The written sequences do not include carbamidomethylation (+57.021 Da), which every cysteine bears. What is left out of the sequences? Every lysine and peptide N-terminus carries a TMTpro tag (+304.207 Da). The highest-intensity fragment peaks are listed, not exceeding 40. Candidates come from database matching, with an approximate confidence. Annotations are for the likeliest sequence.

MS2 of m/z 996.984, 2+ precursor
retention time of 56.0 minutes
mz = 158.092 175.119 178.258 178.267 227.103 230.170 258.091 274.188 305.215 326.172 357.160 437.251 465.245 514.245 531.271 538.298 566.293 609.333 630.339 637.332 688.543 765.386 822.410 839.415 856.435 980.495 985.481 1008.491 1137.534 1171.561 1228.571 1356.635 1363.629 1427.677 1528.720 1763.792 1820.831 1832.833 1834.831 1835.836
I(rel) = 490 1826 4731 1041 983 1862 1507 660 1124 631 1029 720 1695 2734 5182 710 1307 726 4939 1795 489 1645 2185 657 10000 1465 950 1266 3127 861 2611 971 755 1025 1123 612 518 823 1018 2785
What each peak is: 175.119 = y1 +R; 274.188 = y2 +V; 531.271 = y4 +PC; 630.339 = y5 +V; 856.435 = y7 +PE; 985.481 = y8 +E; 1171.561 = y9 +W; 1228.571 = y10 +G; 1356.635 = y11 +Q; 1427.677 = y12 +A; 1528.720 = y13 +T; 465.245 = b1 +C; 566.293 = b2 +T; 637.332 = b3 +A; 765.386 = b4 +Q; 822.410 = b5 +G; 1008.491 = b6 +W; 1137.534 = b7 +E; 1363.629 = b9 +PE; 158.092 = y1-NH3; 514.245 = y4-NH3; 839.415 = y7-NH3; 437.251 = a1; 538.298 = a2; 609.333 = a3; 980.495 = a6; 227.103 = internal EP; 258.091 = internal PC; 326.172 = internal PEV; 357.160 = internal VPC; 305.215 = cleaved tag
Putative peptide: CTAQGWEPEVPCVR, probability 0.99
Modified residues: only the fixed ones
Elemental formula: C79[13C]7H134N22[15N]2O26S2
Share of listed intensity explained: 80%
Cleavages seen: 11 of 13
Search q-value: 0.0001
Observed mass: 1991.953 Da
Residues the ladder does not order: P8-E9, P11-C12

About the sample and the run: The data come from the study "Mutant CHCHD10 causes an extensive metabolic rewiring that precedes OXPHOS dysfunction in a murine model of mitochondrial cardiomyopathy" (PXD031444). The sample was obtained from Mus musculus. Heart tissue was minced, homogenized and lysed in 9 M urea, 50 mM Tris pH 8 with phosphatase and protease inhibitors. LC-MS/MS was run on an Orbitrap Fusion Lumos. Sample conditions: material: heart. Protein digestion was performed with trypsin. Instrument = Orbitrap Fusion Lumos; fragmentation = HCD.